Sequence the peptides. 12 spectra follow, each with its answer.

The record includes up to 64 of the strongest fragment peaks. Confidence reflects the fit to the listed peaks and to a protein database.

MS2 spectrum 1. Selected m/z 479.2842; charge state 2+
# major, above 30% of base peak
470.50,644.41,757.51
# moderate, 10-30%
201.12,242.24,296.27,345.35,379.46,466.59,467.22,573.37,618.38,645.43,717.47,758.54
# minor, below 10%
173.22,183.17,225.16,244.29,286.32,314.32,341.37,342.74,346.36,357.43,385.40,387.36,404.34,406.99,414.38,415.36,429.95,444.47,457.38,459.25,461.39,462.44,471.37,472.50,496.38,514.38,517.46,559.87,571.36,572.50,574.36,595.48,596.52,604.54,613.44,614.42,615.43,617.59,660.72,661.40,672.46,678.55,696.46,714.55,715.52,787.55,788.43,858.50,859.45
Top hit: VTIAEVTPK
Reliability: 99%
Runners-up: n/a
Theoretical neutral mass: 956.5542 Da
Share of listed intensity explained: 71%
Precursor neutral mass: 956.554 Da
Residues whose order the peaks leave open: P8-K9
Peak labels:
- a2, 173.22
- b2-H2O, 183.17
- b2, 201.12
- y2, 244.29
- a3, 286.32
- b3-H2O, 296.27
- b3, 314.32
- y3, 345.35
- y7++, 379.46
- b4, 385.40
- y4, 444.47
- precursor-H2O++, 470.50
- b5-H2O, 496.38
- b5, 514.38
- y5, 573.37
- y5 isotope, 574.36
- b6-H2O, 595.48
- b6-H2O isotope, 596.52
- b6, 613.44
- b6 isotope, 614.42
- y6, 644.41
- y6 isotope, 645.43
- b7-H2O, 696.46
- b7, 714.55
- b7 isotope, 715.52
- y7, 757.51
- y7 isotope, 758.54
- y8, 858.50
- y8 isotope, 859.45

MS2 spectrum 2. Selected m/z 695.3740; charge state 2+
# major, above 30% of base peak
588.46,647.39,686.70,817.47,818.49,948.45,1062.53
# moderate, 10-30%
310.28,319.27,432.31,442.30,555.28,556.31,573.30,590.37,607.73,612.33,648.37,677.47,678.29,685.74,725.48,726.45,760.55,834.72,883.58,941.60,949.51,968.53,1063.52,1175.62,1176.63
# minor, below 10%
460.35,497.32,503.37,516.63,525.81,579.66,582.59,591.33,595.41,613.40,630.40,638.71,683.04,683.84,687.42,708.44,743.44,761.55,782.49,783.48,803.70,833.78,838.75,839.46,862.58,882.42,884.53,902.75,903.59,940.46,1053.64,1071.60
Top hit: ITINMGLGSALGDK
Reliability: 99%
Runners-up: n/a
Theoretical neutral mass: 1388.7334 Da
Share of listed intensity explained: 74%
Precursor neutral mass: 1388.733 Da
Residues whose order the peaks leave open: I1-T2, G12-K14
Peak labels:
- b3-H2O, 310.28
- y3, 319.27
- y4, 432.31
- b4, 442.30
- y5, 503.37
- b5-H2O, 555.28
- b5, 573.30
- y12++, 588.46
- y6, 590.37
- y6 isotope, 591.33
- b6-H2O, 612.33
- b6, 630.40
- y7, 647.39
- y7 isotope, 648.37
- precursor-H2O++, 686.70
- b7-H2O, 725.48
- b7-NH3, 726.45
- b7, 743.44
- y8, 760.55
- y8 isotope, 761.55
- b8-H2O, 782.49
- b8-NH3, 783.48
- y9, 817.47
- y9 isotope, 818.49
- b10-H2O, 940.46
- b10-NH3, 941.60
- y10, 948.45
- y10 isotope, 949.51
- b11-H2O, 1053.64
- y11, 1062.53
- y11 isotope, 1063.52
- b11, 1071.60
- y12, 1175.62
- y12 isotope, 1176.63

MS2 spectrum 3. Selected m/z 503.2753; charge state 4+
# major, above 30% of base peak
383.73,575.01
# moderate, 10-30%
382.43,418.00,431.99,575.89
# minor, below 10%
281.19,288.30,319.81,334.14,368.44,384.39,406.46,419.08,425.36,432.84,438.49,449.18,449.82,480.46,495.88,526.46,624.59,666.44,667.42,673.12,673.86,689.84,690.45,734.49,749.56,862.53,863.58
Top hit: IKGGYFPVPPVDSLHDLR
Reliability: 90%
Runners-up: n/a
Theoretical neutral mass: 2009.0734 Da
Share of listed intensity explained: 75%
Precursor neutral mass: 2009.072 Da
Residues whose order the peaks leave open: I1-F6, P10-R18
Peak labels:
- b7++, 382.43
- y10+++, 383.73
- b8++, 431.99
- y12+++, 449.18
- b9++, 480.46
- y9++, 526.46
- y10++, 575.01
- b6, 666.44
- b6 isotope, 667.42
- y12++, 673.12
- b8, 862.53
- b8 isotope, 863.58

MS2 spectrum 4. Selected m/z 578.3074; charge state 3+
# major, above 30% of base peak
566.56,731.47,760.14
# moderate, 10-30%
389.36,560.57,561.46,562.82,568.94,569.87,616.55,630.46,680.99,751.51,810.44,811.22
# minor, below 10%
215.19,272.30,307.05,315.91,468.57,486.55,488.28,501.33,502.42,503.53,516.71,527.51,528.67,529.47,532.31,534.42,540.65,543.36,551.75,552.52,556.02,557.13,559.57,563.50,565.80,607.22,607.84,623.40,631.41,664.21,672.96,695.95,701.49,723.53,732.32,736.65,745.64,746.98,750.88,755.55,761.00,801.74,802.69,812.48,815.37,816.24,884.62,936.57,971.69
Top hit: ITGTDAKDETAQITIR
Reliability: 99%
Runners-up: n/a
Theoretical neutral mass: 1731.9003 Da
Share of listed intensity explained: 42%
Precursor neutral mass: 1731.900 Da
Residues whose order the peaks leave open: A6-T10, T14-R16
Peak labels:
- b2, 215.19
- b3, 272.30
- y3, 389.36
- b5, 488.28
- y4, 502.42
- y4 isotope, 503.53
- b11-H2O++, 543.36
- b11++, 552.52
- b12++, 616.55
- y11++, 623.40
- y5, 630.46
- y5 isotope, 631.41
- y12++, 680.99
- y6, 701.49
- y13++, 731.47
- y14++, 760.14
- y15++, 810.44

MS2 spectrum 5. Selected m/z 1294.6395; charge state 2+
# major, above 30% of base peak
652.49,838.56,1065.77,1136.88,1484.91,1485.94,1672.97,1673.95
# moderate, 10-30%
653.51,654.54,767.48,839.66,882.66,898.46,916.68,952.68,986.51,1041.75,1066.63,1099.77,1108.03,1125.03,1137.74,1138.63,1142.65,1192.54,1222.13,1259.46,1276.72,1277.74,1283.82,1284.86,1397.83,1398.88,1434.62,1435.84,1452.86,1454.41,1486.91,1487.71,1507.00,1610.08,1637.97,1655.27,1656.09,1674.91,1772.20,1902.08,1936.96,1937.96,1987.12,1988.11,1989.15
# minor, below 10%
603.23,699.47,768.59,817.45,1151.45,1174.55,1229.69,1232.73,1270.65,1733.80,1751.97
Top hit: TWSLNSQVSTSNFANLADGTYIAK
Reliability: 99%
Runners-up: n/a
Theoretical neutral mass: 2587.2554 Da
Share of listed intensity explained: 57%
Precursor neutral mass: 2587.264 Da
Residues whose order the peaks leave open: T1-W2, S3-N5, S6-Q7, S9-T10, G19-K24
Peak labels:
- y6, 652.49
- y6 isotope, 653.51
- y13++, 699.47
- y7, 767.48
- b7, 817.45
- y8, 838.56
- y8 isotope, 839.66
- b8, 916.68
- y10, 1065.77
- y10 isotope, 1066.63
- y11, 1136.88
- y11 isotope, 1137.74
- y22++, 1151.45
- a12, 1277.74
- y12, 1283.82
- y13, 1397.83
- y13 isotope, 1398.88
- b13, 1452.86
- y14, 1484.91
- y14 isotope, 1485.94
- b15, 1637.97
- y16, 1672.97
- y16 isotope, 1673.95
- b18, 1936.96
- b18 isotope, 1937.96
- y19, 1987.12
- y19 isotope, 1988.11

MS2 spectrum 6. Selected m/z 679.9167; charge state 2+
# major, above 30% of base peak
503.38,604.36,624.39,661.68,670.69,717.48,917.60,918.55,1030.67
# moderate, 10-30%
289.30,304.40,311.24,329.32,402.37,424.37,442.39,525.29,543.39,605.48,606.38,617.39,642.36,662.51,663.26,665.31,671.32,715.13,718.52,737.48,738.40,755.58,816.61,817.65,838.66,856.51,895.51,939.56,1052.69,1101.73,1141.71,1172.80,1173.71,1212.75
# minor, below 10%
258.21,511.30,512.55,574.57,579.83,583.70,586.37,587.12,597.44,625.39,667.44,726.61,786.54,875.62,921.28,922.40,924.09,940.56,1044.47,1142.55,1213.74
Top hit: SVAAITVLTTIAAK
Reliability: 99%
Runners-up: n/a
Theoretical neutral mass: 1357.8181 Da
Share of listed intensity explained: 75%
Precursor neutral mass: 1357.819 Da
Residues whose order the peaks leave open: S1-V2
Peak labels:
- b3, 258.21
- y3, 289.30
- b4-H2O, 311.24
- b4, 329.32
- y4, 402.37
- b5-H2O, 424.37
- b5, 442.39
- y5, 503.38
- b6-H2O, 525.29
- b6, 543.39
- y6-H2O, 586.37
- y12++, 587.12
- y6, 604.36
- y6 isotope, 605.48
- b7-H2O, 624.39
- b7-H2O isotope, 625.39
- b7, 642.36
- precursor-H2O++, 670.69
- y7, 717.48
- y7 isotope, 718.52
- b8-H2O, 737.48
- b8-H2O isotope, 738.40
- b8, 755.58
- y8, 816.61
- y8 isotope, 817.65
- b9, 856.51
- y9, 917.60
- y9 isotope, 918.55
- b10-H2O, 939.56
- b10-H2O isotope, 940.56
- y10, 1030.67
- b11-H2O, 1052.69
- y11, 1101.73
- b12, 1141.71
- b12 isotope, 1142.55
- y12, 1172.80
- y12 isotope, 1173.71
- b13, 1212.75
- b13 isotope, 1213.74

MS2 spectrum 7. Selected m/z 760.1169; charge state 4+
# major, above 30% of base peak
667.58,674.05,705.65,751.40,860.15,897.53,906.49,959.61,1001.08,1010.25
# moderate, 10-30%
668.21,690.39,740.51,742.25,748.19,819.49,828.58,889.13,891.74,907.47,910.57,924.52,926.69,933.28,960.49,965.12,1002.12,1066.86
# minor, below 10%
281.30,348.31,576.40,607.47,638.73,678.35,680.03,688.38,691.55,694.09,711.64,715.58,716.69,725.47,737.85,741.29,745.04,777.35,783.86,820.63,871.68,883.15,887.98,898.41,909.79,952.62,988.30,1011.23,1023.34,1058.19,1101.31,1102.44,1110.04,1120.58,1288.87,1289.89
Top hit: SDDKIQILQDGSHSMYVTLSENDISNK
Reliability: 99%
Runners-up: n/a
Theoretical neutral mass: 3036.4346 Da
Share of listed intensity explained: 46%
Precursor neutral mass: 3036.438 Da
Residues whose order the peaks leave open: S1-M15, N26-K27
Peak labels:
- y3, 348.31
- y5, 576.40
- b18+++, 674.05
- y6, 690.39
- y6 isotope, 691.55
- b19+++, 711.64
- b20+++, 740.51
- y7, 819.49
- y7 isotope, 820.63
- b15++, 828.58
- b23+++, 860.15
- b24+++, 897.53
- y8, 906.49
- y8 isotope, 907.47
- b16++, 909.79
- b25+++, 926.69
- b17++, 959.61
- b18-H2O++, 1001.08
- b18++, 1010.25
- b19++, 1066.86
- b20++, 1110.04
- y10, 1120.58

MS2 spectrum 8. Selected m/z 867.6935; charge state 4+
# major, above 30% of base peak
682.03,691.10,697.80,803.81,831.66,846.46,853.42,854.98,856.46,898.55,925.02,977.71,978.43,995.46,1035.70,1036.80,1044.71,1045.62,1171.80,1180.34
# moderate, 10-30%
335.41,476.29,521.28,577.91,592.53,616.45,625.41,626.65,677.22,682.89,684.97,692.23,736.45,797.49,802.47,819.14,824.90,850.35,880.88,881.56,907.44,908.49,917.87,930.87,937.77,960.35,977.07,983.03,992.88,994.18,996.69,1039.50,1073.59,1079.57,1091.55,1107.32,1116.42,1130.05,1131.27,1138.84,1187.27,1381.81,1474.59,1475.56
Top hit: QGDTTVHVITTNLPAIVNNTWTLANNSAWTSK
Reliability: 90%
Runners-up: n/a
Theoretical neutral mass: 3466.7481 Da
Share of listed intensity explained: 31%
Precursor neutral mass: 3466.745 Da
Residues whose order the peaks leave open: Q1-I9, T10-L13, P14-I16, T20-W21, N25-S27, T30-K32
Peak labels:
- y3, 335.41
- b9++, 476.29
- y4, 521.28
- y5, 592.53
- b13++, 691.10
- y14++, 797.49
- b16++, 831.66
- b17++, 880.88
- y8, 907.44
- y17++ or y9-H2O, 960.35
- y9, 978.43
- b19++, 995.46
- y19++, 1044.71
- y10-H2O, 1073.59
- y10, 1091.55
- b21++, 1138.84
- b22-H2O++, 1180.34
- b28++ or y27-H2O++, 1474.59

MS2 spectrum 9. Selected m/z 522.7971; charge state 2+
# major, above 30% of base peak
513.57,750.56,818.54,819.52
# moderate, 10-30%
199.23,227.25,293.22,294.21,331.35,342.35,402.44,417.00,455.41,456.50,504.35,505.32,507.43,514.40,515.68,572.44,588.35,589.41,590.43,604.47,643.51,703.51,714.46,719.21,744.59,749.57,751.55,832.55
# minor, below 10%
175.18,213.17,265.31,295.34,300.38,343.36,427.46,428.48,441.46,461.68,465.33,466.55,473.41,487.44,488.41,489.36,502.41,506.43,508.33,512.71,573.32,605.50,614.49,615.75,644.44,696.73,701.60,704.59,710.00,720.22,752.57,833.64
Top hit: IIDMGIAGVR
Reliability: 99%
Runners-up: n/a
Theoretical neutral mass: 1043.5798 Da
Share of listed intensity explained: 44%
Precursor neutral mass: 1043.580 Da
Residues whose order the peaks leave open: G5-I6, G8-V9
Peak labels:
- y1, 175.18
- a2, 199.23
- b2, 227.25
- y3, 331.35
- b3, 342.35
- y4, 402.44
- b4-H2O, 455.41
- y9++, 466.55
- b4, 473.41
- a5, 502.41
- precursor-H2O++, 513.57
- y6, 572.44
- y6 isotope, 573.32
- b6, 643.51
- b6 isotope, 644.44
- y7, 703.51
- y7 isotope, 704.59
- b7, 714.46
- y8, 818.54
- y8 isotope, 819.52

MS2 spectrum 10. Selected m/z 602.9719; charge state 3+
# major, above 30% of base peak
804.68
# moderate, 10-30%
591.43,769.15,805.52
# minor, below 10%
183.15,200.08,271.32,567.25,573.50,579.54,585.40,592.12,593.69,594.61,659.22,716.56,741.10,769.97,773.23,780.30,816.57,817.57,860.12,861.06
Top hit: AQAGYYEIESQVAHLK
Reliability: 90%
Runners-up: n/a
Theoretical neutral mass: 1805.8948 Da
Share of listed intensity explained: 59%
Precursor neutral mass: 1805.894 Da
Residues whose order the peaks leave open: G4-Y5, Y6-K16
Peak labels:
- b2, 200.08
- y15+++, 579.54
- y11++, 659.22
- y13++, 769.15
- y14++, 804.68

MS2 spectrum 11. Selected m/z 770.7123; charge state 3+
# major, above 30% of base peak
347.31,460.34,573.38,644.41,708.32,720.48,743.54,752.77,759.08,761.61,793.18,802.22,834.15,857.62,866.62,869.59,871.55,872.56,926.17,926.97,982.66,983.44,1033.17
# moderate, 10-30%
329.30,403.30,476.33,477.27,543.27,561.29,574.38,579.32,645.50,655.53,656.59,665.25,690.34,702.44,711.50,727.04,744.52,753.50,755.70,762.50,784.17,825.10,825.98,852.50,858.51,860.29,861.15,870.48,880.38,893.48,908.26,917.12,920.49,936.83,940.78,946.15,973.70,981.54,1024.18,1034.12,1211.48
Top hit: EYQSAEGDTGSTNVQVALLTAR
Reliability: 99%
Runners-up: n/a
Theoretical neutral mass: 2309.1135 Da
Share of listed intensity explained: 63%
Precursor neutral mass: 2309.115 Da
Residues whose order the peaks leave open: E1-A5, G7-D8, G10-V14, A21-R22
Peak labels:
- y3, 347.31
- y4, 460.34
- b5-H2O, 561.29
- y5, 573.38
- y5 isotope, 574.38
- b5, 579.32
- y6, 644.41
- y6 isotope, 645.50
- b6-H2O, 690.34
- b6, 708.32
- b14-H2O++, 711.50
- b14++, 720.48
- y7, 743.54
- y7 isotope, 744.52
- y16++, 802.22
- b16-H2O++, 825.10
- b16++, 834.15
- y17++, 866.62
- b17++, 869.59
- y8, 871.55
- y8 isotope, 872.56
- b8, 880.38
- b18-H2O++, 917.12
- b18++, 926.17
- b19-H2O++, 973.70
- b9, 981.54
- b19++, 982.66
- b20-H2O++, 1024.18
- b20++, 1033.17

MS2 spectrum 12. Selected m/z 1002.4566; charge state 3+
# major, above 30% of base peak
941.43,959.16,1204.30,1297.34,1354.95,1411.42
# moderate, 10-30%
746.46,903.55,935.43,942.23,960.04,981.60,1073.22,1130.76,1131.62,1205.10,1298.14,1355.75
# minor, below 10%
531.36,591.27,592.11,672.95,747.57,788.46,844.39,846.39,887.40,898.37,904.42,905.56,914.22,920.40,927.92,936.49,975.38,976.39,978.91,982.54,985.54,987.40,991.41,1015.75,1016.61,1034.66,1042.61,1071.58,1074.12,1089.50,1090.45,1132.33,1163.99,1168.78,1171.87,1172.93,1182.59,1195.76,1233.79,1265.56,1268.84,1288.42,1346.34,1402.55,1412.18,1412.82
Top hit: AILDGEM[+15.9949]DDLPEQAFYM[+15.9949]MGSIDEVRK
Reliability: 90%
Runners-up: AILDGEM[+15.9949]DDLPEQAFYMM[+15.9949]GSIDEVRK (confidence 10%)
Theoretical neutral mass: 3004.3504 Da
Share of listed intensity explained: 59%
Precursor neutral mass: 3004.348 Da
Residues whose order the peaks leave open: A1-I2, P11-F15, Y16-M17, G19-D22, E23-K26
Peak labels (top candidate):
- y4, 531.36
- y11++, 672.95
- b7 or y12++, 746.46
- y8, 903.55
- y8 isotope, 904.42
- y24+++, 941.43
- y16++, 959.16
- y17++, 1015.75
- y9-H2O, 1016.61
- y9, 1034.66
- y18++, 1073.22
- b10, 1089.50
- b10 isotope, 1090.45
- y19++, 1130.76
- y20++, 1204.30
- y21++, 1268.84
- y22++, 1297.34
- y23++, 1354.95
- y24++, 1411.42

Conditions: Organisms in this study: Bathymodiolus thermophilus and Bathymodiolus azoricus. Recorded for this sample: material: gill tissue. Enzyme used for proteolysis: trypsin. The fragment scans are low resolution (about ±0.5 m/z).